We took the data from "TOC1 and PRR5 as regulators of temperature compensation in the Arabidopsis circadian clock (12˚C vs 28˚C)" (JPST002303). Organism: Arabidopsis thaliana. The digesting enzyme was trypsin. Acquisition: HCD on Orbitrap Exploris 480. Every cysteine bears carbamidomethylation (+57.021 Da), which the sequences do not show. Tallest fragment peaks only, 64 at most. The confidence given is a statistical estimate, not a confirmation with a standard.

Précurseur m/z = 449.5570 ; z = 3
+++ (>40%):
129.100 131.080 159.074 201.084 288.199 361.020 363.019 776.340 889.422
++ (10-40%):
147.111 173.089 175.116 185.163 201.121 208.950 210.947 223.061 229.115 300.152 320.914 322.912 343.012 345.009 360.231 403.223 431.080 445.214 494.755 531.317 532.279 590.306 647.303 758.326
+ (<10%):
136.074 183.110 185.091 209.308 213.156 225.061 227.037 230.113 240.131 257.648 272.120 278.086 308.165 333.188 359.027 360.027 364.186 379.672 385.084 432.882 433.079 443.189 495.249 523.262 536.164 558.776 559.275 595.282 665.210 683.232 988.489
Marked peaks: y1-18 (129.100); a2 (131.080); y1 (147.111); b2 (159.074); b3 (230.113); internal AAE (272.120); internal AEV (300.152); y3 (360.231); y7-18(2+) (379.672); y8(2+) (445.214); y9(2+) (494.755); y5 (532.279); y10(2+) (559.275); y6 (647.303); y7-18 (758.326); y7 (776.340); y8 (889.422); y9 (988.489)
Possible peptides:
1. SAAEVIEDGDRGK	99%
Modifications: none; Elemental formula: C54H91N17O23; Calculated monoisotopic mass: 1345.6474 Da; Mass error: +1.3 ppm; Measured neutral mass: 1345.649 Da; Order not shown by the fragments: S1-A2, G9-D10, R11-G12